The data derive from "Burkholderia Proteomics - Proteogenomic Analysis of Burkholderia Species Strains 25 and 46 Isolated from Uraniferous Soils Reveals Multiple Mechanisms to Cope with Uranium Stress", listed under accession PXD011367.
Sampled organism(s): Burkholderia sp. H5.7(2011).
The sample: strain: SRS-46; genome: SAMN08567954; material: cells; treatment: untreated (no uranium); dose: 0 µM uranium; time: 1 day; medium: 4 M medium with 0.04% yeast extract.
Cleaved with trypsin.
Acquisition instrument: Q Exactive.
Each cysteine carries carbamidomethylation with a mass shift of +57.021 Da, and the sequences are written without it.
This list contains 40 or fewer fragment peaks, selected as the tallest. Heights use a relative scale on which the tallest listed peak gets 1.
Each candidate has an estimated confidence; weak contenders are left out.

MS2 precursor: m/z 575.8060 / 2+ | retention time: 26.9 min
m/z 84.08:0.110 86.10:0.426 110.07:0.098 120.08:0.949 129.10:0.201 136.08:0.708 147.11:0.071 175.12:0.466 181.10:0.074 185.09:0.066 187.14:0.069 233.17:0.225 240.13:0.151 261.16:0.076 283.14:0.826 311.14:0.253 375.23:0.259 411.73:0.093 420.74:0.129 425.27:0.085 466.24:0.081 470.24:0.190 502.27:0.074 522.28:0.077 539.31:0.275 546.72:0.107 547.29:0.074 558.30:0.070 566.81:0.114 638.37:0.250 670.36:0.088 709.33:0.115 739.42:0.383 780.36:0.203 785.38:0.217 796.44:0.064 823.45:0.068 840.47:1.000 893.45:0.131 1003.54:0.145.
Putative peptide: FYTTVNHLR (0.99)
Chemical formula: C53H79N15O14
Theoretical neutral mass: 1149.5931 Da
Precursor mass error: +3.8 ppm
Bonds covered: 7 of 8
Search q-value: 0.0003
Measured neutral mass: 1149.597 Da
Ion assignments:
* 175.12 = y1 +R
* 425.27 = y3 +HL
* 539.31 = y4 +N
* 638.37 = y5 +V
* 739.42 = y6 +T
* 840.47 = y7 +T
* 420.74 = y7++
* 1003.54 = y8 +Y
* 502.27 = y8++
* 311.14 = b2 +FY
* 522.28 = y4-NH3
* 823.45 = y7-NH3
* 411.73 = y7-H2O++
* 283.14 = a2
* 86.10 = Imm-L/I
* 110.07 = Imm-H
* 120.08 = Imm-F
* 136.08 = Imm-Y